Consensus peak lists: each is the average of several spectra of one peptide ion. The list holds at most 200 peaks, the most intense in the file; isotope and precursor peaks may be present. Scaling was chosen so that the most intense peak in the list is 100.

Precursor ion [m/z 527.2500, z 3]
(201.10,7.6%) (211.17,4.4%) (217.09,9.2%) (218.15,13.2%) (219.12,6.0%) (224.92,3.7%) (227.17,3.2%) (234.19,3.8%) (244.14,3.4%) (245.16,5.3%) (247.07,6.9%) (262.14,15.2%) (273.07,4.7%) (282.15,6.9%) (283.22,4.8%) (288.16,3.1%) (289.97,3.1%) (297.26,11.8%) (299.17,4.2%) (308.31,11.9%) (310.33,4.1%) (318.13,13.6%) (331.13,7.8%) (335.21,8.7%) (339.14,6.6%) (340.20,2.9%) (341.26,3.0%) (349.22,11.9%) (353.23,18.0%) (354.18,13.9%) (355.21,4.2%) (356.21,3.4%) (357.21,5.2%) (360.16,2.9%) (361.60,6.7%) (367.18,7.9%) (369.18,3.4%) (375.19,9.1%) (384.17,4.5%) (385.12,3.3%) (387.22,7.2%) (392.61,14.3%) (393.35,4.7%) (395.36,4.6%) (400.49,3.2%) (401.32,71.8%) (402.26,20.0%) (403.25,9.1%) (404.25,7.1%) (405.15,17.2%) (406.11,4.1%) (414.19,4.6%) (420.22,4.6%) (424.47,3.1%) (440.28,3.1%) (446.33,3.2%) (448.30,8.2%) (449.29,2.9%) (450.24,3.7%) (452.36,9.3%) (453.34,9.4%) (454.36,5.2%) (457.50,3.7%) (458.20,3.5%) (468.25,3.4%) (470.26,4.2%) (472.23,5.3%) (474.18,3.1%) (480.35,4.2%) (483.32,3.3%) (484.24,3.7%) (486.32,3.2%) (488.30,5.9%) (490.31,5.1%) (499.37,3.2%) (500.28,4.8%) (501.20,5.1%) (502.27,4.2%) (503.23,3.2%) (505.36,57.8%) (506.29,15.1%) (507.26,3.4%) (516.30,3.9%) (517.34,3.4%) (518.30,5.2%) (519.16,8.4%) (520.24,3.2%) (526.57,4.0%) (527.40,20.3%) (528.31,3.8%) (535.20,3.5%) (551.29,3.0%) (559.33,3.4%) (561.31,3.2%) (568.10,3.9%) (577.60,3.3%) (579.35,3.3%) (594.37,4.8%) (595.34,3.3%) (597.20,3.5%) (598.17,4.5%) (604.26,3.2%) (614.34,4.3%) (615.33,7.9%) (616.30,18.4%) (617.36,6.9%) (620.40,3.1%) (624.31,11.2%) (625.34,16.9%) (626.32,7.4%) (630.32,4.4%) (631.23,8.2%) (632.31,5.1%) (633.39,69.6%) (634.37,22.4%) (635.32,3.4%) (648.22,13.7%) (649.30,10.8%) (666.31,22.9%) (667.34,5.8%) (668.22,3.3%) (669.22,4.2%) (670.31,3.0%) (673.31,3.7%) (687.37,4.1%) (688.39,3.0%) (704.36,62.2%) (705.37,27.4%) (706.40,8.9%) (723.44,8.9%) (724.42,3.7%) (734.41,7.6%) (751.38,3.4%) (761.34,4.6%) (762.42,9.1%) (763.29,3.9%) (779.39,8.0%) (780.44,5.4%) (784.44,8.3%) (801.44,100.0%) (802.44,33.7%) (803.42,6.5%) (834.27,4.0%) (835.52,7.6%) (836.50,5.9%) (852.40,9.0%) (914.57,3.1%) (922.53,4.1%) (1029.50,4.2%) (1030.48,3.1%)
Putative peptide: FNSAMDIPAQGLC[+57.0215]R
Probability correct: 99%
Modifications: carbamidomethylation on C13 | Protein: Uncharacterized protein YnjA (ynjA, P76222) | Organism: Escherichia coli | Residues the ladder does not order: F1-N2, C13-R14
Ions assigned: a2 = 234.19, b2 = 262.14, y2-17 = 318.13, y2 = 335.21, b3 = 349.22, y7(2+) = 401.32, b4 = 420.22, y3 = 448.30, y3 iso1 = 449.29, y4 = 505.36, y4 iso1 = 506.29, b5 = 551.29, y11(2+) or y5-17 = 616.30, y5 = 633.39, y5 iso1 = 634.37, b6-18 = 648.22, b6 = 666.31, b6 iso1 = 667.34, y6 = 704.36, y6 iso1 = 705.37, b7 = 779.39, y7-17 = 784.44, y7 = 801.44, y7 iso1 = 802.44, y8 = 914.57

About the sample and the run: Sample organism: Escherichia coli. The technique used to fragment the peptides was HCD. The fragment scans are low resolution (about ±0.5 m/z).